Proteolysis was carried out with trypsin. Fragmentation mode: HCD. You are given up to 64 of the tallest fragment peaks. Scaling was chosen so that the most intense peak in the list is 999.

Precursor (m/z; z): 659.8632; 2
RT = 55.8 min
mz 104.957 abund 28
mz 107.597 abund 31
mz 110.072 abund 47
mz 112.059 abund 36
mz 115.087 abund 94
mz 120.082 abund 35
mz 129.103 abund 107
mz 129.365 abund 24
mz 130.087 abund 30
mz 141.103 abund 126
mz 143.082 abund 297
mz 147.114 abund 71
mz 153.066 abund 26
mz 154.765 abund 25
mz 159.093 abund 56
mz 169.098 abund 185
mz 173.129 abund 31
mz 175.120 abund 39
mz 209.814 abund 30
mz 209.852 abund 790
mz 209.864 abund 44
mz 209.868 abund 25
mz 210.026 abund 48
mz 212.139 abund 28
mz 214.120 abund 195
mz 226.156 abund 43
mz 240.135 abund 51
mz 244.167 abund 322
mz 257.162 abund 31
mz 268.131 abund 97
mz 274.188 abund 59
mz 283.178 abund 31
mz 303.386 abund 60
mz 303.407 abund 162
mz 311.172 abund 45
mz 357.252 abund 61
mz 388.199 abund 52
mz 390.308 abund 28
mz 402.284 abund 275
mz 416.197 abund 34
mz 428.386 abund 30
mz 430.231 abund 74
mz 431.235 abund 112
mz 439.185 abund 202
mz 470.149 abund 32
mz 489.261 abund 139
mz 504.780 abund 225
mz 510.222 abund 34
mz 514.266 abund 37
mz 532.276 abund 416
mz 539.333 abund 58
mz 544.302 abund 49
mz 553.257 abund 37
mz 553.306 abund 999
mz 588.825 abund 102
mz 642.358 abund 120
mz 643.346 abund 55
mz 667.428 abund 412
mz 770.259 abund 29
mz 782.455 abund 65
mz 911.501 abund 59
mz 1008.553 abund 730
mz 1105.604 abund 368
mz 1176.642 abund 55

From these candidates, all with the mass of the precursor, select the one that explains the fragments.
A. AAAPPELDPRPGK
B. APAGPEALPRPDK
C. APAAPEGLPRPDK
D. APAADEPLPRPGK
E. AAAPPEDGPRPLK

E
Tally of matched b and y ions: 12 for A, 3 for B, 8 for C, 7 for D and 14 for E.

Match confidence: strong, 95%
Assignments: y1 at 147.11, y3 at 357.25, y6 at 667.43, y7 at 782.46, y8 at 911.50, y9 at 1008.55, y9++ at 504.78, y10 at 1105.60, y10++ at 553.31, y11 at 1176.64, y11++ at 588.83, b2 at 143.08, b3 at 214.12, b4 at 311.17, y1-H2O at 129.10, y1-NH3 at 130.09, y10-H2O++ at 544.30, a2 at 115.09, a4 at 283.18, internal AP-CO at 141.10, internal AP at 169.10, internal AAP at 240.14, internal PPED at 439.19